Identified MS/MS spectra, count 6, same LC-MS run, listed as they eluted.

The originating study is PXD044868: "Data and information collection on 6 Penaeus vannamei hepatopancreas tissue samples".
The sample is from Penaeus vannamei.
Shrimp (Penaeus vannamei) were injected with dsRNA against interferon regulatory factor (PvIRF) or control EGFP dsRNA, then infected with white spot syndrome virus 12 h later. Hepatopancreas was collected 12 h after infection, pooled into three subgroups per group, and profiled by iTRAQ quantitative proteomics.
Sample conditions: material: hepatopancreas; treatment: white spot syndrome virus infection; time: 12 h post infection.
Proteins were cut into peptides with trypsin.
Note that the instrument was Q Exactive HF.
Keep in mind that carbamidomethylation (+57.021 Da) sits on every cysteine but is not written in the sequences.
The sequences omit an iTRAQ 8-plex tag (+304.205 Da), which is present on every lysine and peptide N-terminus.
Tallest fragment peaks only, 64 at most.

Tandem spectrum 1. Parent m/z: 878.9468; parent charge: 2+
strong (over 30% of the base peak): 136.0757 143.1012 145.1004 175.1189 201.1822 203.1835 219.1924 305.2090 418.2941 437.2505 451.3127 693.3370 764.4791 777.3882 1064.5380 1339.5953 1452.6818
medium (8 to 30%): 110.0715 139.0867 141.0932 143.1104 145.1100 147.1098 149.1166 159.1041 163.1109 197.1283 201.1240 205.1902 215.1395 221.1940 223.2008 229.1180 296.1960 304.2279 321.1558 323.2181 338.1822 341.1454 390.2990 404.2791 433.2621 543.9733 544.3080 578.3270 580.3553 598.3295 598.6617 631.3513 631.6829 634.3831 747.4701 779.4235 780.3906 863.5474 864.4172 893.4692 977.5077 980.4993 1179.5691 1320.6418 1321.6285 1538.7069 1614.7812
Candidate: ICDSLSPQDVYR (almost certain, 99%)
Mods: only the fixed ones
Molecular formula: C68[13C]7H121N20[15N]O25S
Share of listed intensity explained: 39%
Residues the ladder does not order: P7-D9
Peak identities: 175.1189 -> y1, 338.1822 -> y2, 437.2505 -> y3, 777.3882 -> y6, 864.4172 -> y7, 977.5077 -> y8, 1064.5380 -> y9, 1179.5691 -> y10, 1339.5953 -> y11, 418.2941 -> b1, 578.3270 -> b2, 780.3906 -> b4, 893.4692 -> b5, 980.4993 -> b6, 1320.6418 -> b9, 321.1558 -> y2-NH3, 390.2990 -> a1, 341.1454 -> int. PQD, 136.0757 -> imm(Y)

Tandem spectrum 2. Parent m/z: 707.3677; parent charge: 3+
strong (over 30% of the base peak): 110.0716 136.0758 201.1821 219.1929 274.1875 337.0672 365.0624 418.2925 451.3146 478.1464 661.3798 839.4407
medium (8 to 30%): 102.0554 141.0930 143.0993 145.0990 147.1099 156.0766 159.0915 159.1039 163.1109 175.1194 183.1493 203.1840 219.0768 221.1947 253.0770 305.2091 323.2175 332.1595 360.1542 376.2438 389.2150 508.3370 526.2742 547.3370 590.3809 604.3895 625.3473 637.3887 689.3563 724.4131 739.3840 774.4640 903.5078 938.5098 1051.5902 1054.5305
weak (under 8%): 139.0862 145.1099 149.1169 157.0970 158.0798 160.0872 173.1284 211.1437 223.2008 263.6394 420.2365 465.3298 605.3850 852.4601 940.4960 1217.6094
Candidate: IEGGIEYDSLNVHDVR (almost certain, 99%)
Mods: only the fixed ones
Molecular formula: C85[13C]7H146N25[15N]O31
Share of listed intensity explained: 35%
Residues the ladder does not order: D8-S9
Peak identities: 175.1194 -> y1, 274.1875 -> y2, 389.2150 -> y3, 526.2742 -> y4, 263.6394 -> y4++, 625.3473 -> y5, 739.3840 -> y6, 852.4601 -> y7, 1054.5305 -> y9, 1217.6094 -> y10, 418.2925 -> b1, 547.3370 -> b2, 661.3798 -> b4, 774.4640 -> b5, 903.5078 -> b6, 102.0554 -> imm(E), 110.0716 -> imm(H), 136.0758 -> imm(Y)

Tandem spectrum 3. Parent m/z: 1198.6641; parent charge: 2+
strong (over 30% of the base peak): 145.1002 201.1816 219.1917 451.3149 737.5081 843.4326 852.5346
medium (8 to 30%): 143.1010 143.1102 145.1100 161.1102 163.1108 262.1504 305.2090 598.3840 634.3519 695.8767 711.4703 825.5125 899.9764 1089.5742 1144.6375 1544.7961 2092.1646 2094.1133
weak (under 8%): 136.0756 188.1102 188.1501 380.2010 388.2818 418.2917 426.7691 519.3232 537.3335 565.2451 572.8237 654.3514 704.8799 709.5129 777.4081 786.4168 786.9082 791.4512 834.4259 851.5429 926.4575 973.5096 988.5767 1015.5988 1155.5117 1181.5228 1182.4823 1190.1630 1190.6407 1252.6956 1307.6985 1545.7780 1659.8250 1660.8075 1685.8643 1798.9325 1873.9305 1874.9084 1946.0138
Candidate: KDYEYTYNLFK (almost certain, 99%)
Mods: only the fixed ones
Molecular formula: C92[13C]21H170N23[15N]3O30
Share of listed intensity explained: 41%
Residues the ladder does not order: none
Peak identities: 451.3149 -> y1, 598.3840 -> y2, 711.4703 -> y3, 825.5125 -> y4, 988.5767 -> y5, 1252.6956 -> y7, 1544.7961 -> y9, 1659.8250 -> y10, 737.5081 -> b1, 852.5346 -> b2, 1015.5988 -> b3, 1144.6375 -> b4, 1307.6985 -> b5, 654.3514 -> b5++, 704.8799 -> b6++, 786.4168 -> b7++, 1685.8643 -> b8, 843.4326 -> b8++, 1798.9325 -> b9, 899.9764 -> b9++, 1946.0138 -> b10, 973.5096 -> b10++, 695.8767 -> b6-H2O++, 777.4081 -> b7-H2O++, 834.4259 -> b8-H2O++, 709.5129 -> a1, 1190.1630 -> precursor-NH3++, 136.0756 -> imm(Y)

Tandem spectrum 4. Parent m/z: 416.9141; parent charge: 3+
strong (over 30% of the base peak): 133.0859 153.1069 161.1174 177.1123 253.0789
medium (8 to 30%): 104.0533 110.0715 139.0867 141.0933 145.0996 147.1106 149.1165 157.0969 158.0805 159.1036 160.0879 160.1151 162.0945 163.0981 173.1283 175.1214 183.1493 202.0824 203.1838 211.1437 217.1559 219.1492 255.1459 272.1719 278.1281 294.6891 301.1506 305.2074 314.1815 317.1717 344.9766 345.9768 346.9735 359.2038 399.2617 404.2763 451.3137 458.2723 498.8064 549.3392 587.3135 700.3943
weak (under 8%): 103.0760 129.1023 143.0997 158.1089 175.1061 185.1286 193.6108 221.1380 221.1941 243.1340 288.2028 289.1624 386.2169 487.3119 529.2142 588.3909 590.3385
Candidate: IMLEVSPR (highly likely, 90%)
Mods: only the fixed ones
Molecular formula: C48[13C]7H97N14[15N]O15S
Share of listed intensity explained: 12%
Residues the ladder does not order: I1-M2
Peak identities: 175.1214 -> y1, 272.1719 -> y2, 359.2038 -> y3, 458.2723 -> y4, 587.3135 -> y5, 700.3943 -> y6, 549.3392 -> b2, 255.1459 -> y2-NH3, 104.0533 -> imm(M)

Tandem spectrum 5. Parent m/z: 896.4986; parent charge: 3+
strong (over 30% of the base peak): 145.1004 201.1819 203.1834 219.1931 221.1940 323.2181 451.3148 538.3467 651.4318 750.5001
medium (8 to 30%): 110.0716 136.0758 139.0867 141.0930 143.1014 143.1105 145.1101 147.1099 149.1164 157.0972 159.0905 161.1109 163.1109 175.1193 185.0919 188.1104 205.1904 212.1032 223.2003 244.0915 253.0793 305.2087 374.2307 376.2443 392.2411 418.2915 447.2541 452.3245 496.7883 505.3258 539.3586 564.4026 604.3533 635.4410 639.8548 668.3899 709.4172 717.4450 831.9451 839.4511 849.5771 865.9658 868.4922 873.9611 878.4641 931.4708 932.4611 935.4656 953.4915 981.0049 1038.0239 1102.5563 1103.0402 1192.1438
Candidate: SIYGNKFEDENFALK (almost certain, 99%)
Mods: only the fixed ones
Molecular formula: C102[13C]21H191N28[15N]3O35
Share of listed intensity explained: 19%
Residues the ladder does not order: G4-N5, K6-D9, E10-N11
Peak identities: 451.3148 -> y1, 564.4026 -> y2, 635.4410 -> y3, 392.2411 -> b1, 505.3258 -> b2, 668.3899 -> b3, 839.4511 -> b5, 831.9451 -> b9++, 953.4915 -> b11++, 136.0758 -> imm(Y), 305.2087 -> intact tag

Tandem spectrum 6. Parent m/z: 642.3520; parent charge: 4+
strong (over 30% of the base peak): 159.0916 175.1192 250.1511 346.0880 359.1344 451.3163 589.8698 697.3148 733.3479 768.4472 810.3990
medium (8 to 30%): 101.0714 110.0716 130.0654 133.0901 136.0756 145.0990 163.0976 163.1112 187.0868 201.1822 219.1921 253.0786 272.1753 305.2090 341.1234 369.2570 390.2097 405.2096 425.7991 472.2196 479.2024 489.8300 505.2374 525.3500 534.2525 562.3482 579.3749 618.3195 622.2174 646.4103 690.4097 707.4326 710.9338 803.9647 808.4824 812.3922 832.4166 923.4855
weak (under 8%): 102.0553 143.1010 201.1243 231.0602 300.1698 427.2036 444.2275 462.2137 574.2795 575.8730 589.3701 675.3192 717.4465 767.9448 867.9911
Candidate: KLQAELEDAQVDIDTNR (almost certain, 99%)
Mods: only the fixed ones
Molecular formula: C95[13C]14H184N30[15N]2O38
Share of listed intensity explained: 30%
Residues the ladder does not order: T15-N16
Peak identities: 175.1192 -> y1, 390.2097 -> y3, 505.2374 -> y4, 618.3195 -> y5, 733.3479 -> y6, 832.4166 -> y7, 369.2570 -> b1++, 425.7991 -> b2++, 489.8300 -> b3++, 525.3500 -> b4++, 589.8698 -> b5++, 646.4103 -> b6++, 710.9338 -> b7++, 768.4472 -> b8++, 803.9647 -> b9++, 867.9911 -> b10++, 101.0714 -> imm(Q), 102.0553 -> imm(E)